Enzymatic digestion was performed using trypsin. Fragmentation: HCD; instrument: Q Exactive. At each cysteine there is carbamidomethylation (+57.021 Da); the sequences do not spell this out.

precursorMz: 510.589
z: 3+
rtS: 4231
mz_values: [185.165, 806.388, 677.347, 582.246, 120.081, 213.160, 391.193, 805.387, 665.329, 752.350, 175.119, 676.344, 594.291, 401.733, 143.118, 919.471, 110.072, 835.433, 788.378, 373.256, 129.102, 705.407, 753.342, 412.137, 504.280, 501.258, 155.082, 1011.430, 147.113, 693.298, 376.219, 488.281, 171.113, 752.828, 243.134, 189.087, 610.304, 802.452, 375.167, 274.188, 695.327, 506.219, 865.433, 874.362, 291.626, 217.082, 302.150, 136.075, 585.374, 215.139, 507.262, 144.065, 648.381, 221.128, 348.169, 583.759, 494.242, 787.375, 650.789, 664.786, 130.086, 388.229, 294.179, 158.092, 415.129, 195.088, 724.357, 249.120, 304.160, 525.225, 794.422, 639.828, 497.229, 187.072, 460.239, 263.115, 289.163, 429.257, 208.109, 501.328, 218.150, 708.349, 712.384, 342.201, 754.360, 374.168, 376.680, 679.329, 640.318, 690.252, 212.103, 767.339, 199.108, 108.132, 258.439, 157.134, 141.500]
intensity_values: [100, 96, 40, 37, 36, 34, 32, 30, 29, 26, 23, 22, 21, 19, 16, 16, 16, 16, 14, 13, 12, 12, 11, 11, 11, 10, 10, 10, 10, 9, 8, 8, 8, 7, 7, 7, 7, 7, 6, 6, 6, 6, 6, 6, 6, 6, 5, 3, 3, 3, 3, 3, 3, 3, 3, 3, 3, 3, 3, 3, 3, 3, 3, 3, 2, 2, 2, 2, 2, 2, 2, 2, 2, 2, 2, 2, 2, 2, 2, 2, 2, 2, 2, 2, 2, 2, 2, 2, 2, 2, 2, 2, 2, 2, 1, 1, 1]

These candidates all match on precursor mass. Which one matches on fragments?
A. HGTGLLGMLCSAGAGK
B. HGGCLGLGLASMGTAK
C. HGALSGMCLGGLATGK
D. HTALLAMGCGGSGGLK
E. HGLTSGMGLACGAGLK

B: HGGCLGLGLASMGTAK.

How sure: 99%
Explained peaks:
110.072,imm(H)
129.102,y1-H2O
130.086,y1-NH3
147.113,y1
195.088,b2
218.150,y2
263.115,b5++
291.626,b6++
348.169,b7++
376.219,y4
376.680,b8++
412.137,b4
497.229,a5
507.262,y5
525.225,b5
582.246,b6
594.291,y6
639.828,y13++
665.329,y7
695.327,b7
724.357,a8
752.350,b8
835.433,y9
865.433,b9
Further peaks fit a co-eluting peptide: VLEGMDVVR, charge 2, m/z 509.27; its peaks: y1 175.119, b2 213.160, y2 274.188, b3 342.201, y3 373.256, y4 488.281, y6 676.344, y7 805.387